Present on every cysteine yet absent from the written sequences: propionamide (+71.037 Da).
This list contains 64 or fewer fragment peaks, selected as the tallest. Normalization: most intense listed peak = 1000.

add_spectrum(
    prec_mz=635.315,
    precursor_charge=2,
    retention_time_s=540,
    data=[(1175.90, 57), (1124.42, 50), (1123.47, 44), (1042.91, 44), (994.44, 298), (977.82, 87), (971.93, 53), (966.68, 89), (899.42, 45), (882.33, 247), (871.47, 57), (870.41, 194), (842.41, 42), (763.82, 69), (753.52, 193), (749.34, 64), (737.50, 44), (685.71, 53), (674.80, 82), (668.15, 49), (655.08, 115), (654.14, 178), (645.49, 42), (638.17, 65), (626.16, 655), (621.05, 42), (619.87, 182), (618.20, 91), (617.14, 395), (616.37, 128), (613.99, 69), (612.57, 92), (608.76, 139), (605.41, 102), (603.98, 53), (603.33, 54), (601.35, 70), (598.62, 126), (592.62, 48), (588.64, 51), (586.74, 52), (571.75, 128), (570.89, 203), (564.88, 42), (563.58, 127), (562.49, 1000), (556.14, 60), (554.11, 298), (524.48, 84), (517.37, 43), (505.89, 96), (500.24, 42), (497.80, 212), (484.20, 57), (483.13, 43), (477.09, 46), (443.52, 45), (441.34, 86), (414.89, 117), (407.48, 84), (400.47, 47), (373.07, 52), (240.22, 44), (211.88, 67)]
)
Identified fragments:
b7^2: 441.34
b8^2: 497.80
y4: 517.37
b9^2: 562.49
b5: 616.37
prec-H2O^2: 626.16
y5: 654.14
b6: 753.52
y7: 870.41
y7+i: 871.47
b8: 994.44
b9: 1123.47
Potential peptides:
#1 RNESEHQIEK (high)
Formula: C51H84N18O20 | Calculated mass: 1268.6109 Da | Bond coverage: 6 of 9 | Organism: Desulfovibrio falkowii | Residues the ladder does not order: R1-E3, S4-E5

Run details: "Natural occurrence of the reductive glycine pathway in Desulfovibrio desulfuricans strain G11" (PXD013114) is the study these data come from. The sample was taken from Desulfovibrio falkowii. Sample details: strain: G11 (DSM 7057); material: cells; medium: heterotrophic (acetate/H2/CO2/sulphate); time: late exponential phase. The proteins had been digested by trypsin. Tandem mass spectra were obtained on LTQ Orbitrap by means of CID fragmentation. The fragment scans are low resolution (about ±0.5 m/z).